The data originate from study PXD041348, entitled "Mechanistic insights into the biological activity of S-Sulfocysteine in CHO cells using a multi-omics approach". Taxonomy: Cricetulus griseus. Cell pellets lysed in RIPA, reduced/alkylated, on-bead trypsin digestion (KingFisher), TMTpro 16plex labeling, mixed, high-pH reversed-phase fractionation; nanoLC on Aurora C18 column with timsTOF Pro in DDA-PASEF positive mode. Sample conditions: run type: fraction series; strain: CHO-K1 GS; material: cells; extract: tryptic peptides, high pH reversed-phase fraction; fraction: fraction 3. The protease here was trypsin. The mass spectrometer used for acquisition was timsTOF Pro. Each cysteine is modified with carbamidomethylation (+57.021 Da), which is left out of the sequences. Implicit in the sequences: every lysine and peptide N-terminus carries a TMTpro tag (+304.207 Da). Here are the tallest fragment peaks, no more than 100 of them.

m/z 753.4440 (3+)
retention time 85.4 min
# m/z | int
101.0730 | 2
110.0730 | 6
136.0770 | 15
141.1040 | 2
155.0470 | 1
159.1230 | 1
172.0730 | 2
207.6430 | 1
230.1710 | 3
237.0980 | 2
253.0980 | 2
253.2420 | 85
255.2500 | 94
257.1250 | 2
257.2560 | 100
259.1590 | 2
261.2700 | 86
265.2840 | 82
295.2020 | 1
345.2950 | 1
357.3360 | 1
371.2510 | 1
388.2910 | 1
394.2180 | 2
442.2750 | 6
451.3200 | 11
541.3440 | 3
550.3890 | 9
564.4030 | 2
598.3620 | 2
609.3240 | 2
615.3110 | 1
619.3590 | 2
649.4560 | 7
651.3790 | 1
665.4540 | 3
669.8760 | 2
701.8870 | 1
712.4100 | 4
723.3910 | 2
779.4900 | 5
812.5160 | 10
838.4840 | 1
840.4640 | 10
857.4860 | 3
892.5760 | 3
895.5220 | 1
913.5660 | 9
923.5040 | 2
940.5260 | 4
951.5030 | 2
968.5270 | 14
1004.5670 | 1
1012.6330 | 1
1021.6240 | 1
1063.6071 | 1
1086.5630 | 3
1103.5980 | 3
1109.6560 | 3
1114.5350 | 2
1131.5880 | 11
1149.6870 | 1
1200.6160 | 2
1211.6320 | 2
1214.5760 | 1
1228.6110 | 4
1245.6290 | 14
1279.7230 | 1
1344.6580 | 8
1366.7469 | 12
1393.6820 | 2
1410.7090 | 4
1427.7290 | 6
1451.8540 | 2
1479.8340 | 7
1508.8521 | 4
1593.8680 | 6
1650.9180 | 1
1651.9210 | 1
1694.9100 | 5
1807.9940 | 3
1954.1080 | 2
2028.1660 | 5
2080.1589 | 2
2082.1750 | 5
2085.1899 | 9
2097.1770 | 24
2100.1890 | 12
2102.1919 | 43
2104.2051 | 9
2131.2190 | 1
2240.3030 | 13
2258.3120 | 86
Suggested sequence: NEKEQELNTLK (90%)
Organism: Cricetulus griseus
Neutral mass: 2257.310 Da
Order not shown by the fragments: N1-E4
Assignments:
  451.3200 y(1)
  564.4030 y(2)
  619.3590 b(5)(2+)
  665.4540 y(3)
  779.4900 y(4)
  892.5760 y(5)
  1021.6240 y(6)
  1109.6560 b(4)
  1149.6870 y(7)
  1366.7469 b(6)
  1479.8340 b(7)
  1593.8680 b(8)
  1694.9100 b(9)
  1807.9940 b(10)
  2258.3120 parent